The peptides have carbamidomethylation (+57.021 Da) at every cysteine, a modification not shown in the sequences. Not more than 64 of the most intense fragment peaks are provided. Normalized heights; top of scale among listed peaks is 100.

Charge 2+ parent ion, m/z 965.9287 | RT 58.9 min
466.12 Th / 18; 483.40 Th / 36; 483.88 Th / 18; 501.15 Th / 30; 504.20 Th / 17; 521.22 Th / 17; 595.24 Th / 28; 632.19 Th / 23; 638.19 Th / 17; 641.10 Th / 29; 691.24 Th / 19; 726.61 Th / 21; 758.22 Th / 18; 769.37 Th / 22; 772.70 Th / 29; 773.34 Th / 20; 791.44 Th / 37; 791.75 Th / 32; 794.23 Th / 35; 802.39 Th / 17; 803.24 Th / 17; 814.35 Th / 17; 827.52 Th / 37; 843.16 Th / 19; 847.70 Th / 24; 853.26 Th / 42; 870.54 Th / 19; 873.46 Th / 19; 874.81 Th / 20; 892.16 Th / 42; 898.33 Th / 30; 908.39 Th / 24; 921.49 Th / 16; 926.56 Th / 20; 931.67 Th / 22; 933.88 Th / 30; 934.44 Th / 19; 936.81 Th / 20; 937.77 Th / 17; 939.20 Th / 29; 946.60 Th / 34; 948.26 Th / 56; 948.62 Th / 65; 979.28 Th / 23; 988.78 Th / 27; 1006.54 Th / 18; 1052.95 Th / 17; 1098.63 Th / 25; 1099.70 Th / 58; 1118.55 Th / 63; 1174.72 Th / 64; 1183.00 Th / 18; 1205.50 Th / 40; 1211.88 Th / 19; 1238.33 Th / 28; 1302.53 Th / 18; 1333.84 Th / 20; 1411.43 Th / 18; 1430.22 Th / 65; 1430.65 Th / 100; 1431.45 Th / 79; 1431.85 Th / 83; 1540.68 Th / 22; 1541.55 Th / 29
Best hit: DALSNPGASGNEADQLDEK (almost certain)
Calculated monoisotopic mass: 1929.8552 Da; Intensity explained: 18%; Bond coverage: 8 of 18; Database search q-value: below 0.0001; Protein match: Uncharacterized protein (AB1Y20_005558, A0AB34J546); Protein positions: 97-115; Organism: Prymnesium parvum; Order not shown by the fragments: A2-N5, P6-A8, N11-D14, D17-K19
Fragment ions:
- b5, 501.15
- y4, 504.20
- y5, 632.19
- b7-17, 638.19
- b10, 870.54
- y18^2+, 908.39
- y10, 1118.55
- y11, 1205.50
- y14, 1430.65
- b16, 1540.68

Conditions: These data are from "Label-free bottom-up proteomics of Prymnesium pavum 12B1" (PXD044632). organism=Prymnesium parvum. Bottom-up label-free proteomics of the haptophyte alga Prymnesium parvum strain 12B1, aimed at finding tryptic peptides that confirm expression of the putative giant PKZILLA polyketide synthase proteins. One cell pellet was digested and injected three times as technical replicates. Conditions of this sample: strain: 12B1; material: lyophilized cell pellet; extract: tryptic peptides (urea/SDS lysate). Cleaved with trypsin. Acquisition: CID on Orbitrap Fusion. Fragments were measured at unit resolution, so match them within 0.5 m/z.